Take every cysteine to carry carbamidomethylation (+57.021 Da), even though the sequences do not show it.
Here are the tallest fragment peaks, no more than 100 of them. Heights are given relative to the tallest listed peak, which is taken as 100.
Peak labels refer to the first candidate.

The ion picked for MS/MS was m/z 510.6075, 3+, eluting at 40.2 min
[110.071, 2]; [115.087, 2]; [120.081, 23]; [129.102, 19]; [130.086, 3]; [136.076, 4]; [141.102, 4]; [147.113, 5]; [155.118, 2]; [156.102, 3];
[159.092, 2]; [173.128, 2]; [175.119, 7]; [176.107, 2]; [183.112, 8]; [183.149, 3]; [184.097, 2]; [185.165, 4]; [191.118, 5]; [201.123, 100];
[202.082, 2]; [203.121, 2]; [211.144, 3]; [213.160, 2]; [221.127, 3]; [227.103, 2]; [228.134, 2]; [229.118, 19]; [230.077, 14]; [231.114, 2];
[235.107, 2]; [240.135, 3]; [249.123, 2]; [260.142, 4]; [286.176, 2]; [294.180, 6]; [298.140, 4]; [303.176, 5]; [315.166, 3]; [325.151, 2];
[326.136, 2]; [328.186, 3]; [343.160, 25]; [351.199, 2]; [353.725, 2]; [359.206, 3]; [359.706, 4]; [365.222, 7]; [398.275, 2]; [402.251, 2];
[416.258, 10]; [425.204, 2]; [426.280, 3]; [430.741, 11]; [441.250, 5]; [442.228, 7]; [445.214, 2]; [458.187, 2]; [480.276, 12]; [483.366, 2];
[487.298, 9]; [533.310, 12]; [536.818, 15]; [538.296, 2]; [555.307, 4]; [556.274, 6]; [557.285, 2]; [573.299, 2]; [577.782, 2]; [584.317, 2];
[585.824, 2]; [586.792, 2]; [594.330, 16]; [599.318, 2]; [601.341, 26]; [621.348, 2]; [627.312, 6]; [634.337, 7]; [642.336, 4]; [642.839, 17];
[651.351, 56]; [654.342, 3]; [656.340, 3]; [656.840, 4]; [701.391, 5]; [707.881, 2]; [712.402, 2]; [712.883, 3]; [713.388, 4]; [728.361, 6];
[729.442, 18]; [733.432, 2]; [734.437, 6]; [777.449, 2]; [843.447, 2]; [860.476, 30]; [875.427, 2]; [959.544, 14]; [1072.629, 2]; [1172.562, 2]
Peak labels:
  175.119 y1
  303.176 y2
  416.258 y3
  487.298 y4
  601.341 y5
  729.442 y6
  365.222 y6 2+
  860.476 y7
  430.741 y7 2+
  959.544 y8
  480.276 y8 2+
  1072.629 y9
  536.818 y9 2+
  594.330 y10 2+
  651.351 y11 2+
  229.118 b2
  343.160 b3
  458.187 b4
  584.317 y5-NH3
  712.402 y6-NH3
  843.447 y7-NH3
  642.839 y11-NH3 2+
  325.151 b3-H2O
  326.136 b3-NH3
  201.123 a2
  315.166 a3
  185.165 internal LV-CO
  202.082 internal ND-CO
  203.121 internal VM-CO
  213.160 internal LV
  228.134 internal LN
  230.077 internal ND
  231.114 internal VM
  260.142 internal MK
  328.186 internal DLV
  442.228 internal NDLV
Possible sequences:
#1 DLNDLVMKNALQR (confidence 99%)
Intensity explained: 65% | Order taken from the database: D1-L2

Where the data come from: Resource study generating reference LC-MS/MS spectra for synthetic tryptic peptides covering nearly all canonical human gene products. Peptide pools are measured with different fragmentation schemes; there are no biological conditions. Fragment ions were generated by HCD. No biological sample was used; the peptides were synthesised.